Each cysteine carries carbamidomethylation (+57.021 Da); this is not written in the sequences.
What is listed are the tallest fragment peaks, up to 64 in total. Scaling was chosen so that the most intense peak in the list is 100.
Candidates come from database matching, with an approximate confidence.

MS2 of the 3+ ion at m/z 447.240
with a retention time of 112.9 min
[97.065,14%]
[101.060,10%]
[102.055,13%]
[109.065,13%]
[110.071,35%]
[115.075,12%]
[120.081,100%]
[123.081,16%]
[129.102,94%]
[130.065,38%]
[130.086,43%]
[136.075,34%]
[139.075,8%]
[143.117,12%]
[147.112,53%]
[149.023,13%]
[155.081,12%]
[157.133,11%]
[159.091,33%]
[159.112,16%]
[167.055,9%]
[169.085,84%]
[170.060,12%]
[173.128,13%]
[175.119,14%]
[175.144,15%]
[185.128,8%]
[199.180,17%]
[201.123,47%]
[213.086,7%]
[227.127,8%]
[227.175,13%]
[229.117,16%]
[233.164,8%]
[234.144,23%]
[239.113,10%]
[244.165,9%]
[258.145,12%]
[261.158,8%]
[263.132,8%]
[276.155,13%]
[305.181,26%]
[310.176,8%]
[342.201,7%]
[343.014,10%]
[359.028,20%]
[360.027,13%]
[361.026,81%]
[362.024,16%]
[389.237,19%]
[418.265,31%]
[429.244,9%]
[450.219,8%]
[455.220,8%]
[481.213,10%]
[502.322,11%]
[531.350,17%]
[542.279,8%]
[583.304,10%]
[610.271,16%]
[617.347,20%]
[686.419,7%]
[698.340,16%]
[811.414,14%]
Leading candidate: HTQWGIDILEK - 99%
Molecular formula: C61H94N16O18
Bond coverage: 7 of 10
Species: Mus musculus
Measured neutral mass: 1338.698 Da
Order taken from the database: H1-T2, Q3-G5
Annotation:
  102.06 immonium E
  110.07 immonium H
  129.10 y1-H2O
  130.09 y1-NH3
  147.11 y1
  159.09 immonium W
  239.11 b2
  258.15 y2-H2O
  276.16 y2
  342.20 int IDI
  389.24 y3
  502.32 y4
  610.27 b5
  617.35 y5

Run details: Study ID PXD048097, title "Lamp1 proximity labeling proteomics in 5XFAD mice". The sample is from Mus musculus. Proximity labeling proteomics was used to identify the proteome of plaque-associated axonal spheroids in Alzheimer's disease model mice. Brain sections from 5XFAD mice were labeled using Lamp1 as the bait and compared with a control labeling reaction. Proteolytic enzyme: trypsin. These are HCD spectra acquired on Q Exactive.